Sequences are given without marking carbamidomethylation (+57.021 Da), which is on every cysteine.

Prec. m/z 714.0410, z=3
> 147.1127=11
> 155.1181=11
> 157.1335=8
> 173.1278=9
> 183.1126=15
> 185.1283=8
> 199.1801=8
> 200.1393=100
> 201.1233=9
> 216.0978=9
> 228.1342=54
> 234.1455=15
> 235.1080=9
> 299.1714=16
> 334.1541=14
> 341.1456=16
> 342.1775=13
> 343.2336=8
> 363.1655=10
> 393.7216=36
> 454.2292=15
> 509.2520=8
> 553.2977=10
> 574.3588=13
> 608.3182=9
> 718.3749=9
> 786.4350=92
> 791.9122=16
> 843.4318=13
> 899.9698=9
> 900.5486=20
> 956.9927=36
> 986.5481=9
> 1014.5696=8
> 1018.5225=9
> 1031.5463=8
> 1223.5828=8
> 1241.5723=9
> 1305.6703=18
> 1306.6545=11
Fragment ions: y1 +K at 147.1127; y2 +S at 234.1455; y5 +QLV at 574.3588; y7 +PD at 786.4350; y7(2+) at 393.7216; y9 +SL at 986.5481; y12 +GFD at 1305.6703; y16(2+) at 843.4318; y17(2+) +L at 899.9698; y18(2+) +N at 956.9927; b2 +NL at 228.1342; b3 +N at 342.1775; b12-H2O at 1223.5828; a2 at 200.1393; internal-LS-CO at 173.1278; internal-LS-H2O at 183.1126; internal-LS at 201.1233; internal-PDQ at 341.1456; internal-LPDQ at 454.2292; internal-PDQLV at 553.2977
Candidate peptides: {"NLNLSGHVGFDSLPDQLVSK": "almost certain"}
PTMs: none
Chemical formula: C94H150N26O31
Bonds covered: 9 of 19
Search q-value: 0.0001
Protein: Septin (PSYICH_LOCUS2897, A0A9P0CHW4)
Protein's organism: Psylliodes chrysocephalus
Measured neutral mass: 2139.101 Da
Residues whose order the peaks leave open: N1-L2, S5-V8, G9-D11, S12-L13, P14-D15, Q16-V18

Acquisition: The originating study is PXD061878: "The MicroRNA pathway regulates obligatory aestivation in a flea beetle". The origin of the sample is Psylliodes chrysocephalus. Digestion enzyme: trypsin. Fragment spectra were generated by HCD and measured on Q Exactive.